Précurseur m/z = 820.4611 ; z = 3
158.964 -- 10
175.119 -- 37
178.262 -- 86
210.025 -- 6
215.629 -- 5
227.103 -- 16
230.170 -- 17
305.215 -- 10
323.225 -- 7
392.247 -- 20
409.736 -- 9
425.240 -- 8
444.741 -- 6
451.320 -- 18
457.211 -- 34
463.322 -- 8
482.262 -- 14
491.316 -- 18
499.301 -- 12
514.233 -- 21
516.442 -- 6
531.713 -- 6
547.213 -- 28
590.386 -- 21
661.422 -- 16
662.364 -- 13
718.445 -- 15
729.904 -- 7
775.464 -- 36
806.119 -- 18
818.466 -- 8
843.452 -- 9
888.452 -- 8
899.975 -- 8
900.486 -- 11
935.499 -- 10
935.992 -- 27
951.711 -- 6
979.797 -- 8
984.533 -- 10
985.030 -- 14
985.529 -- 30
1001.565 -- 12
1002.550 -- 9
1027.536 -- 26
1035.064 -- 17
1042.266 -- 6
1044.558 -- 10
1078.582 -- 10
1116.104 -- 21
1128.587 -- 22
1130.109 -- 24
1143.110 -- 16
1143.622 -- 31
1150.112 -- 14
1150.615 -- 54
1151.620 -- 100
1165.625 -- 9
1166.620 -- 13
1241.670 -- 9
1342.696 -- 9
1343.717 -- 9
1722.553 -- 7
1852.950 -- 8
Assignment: [TMTpro]-SVVAGGPEVTLTPERYPVQR
Confidence: 99%
Runners-up: none
Mods: a TMTpro tag on the N-terminus | Matched intensity: 34% | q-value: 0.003 | Source protein: D-2-hydroxyglutarate dehydrogenase, mitochondrial (D2hgdh, Q8CIM3) | Stretches of unproven order: P7-E8, V9-T12, P13-E14, P17-Q19
Fragment assignments:
y1: 175.119
y4: 499.301
y5: 662.364
y6: 818.466
y6^2+: 409.736
y8: 1044.558
y12^2+: 729.904
y16^2+: 899.975
y17^2+: 935.499
y18^2+: 985.030
b1: 392.247
b2: 491.316
b3: 590.386
b4: 661.422
b5: 718.445
b6: 775.464
b8: 1001.565
y8-NH3: 1027.536
y9-NH3: 1128.587
y10-NH3: 1241.670
y17-NH3: 1852.950
a2: 463.322
tag ion: 305.215
y18^2+ isotope: 985.529

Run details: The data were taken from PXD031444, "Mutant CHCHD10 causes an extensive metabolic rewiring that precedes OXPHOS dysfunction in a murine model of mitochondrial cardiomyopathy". The sample is from Mus musculus. The sample: material: heart. The proteins underwent trypsin digestion. Fragment spectra were generated by HCD and measured on Orbitrap Fusion Lumos.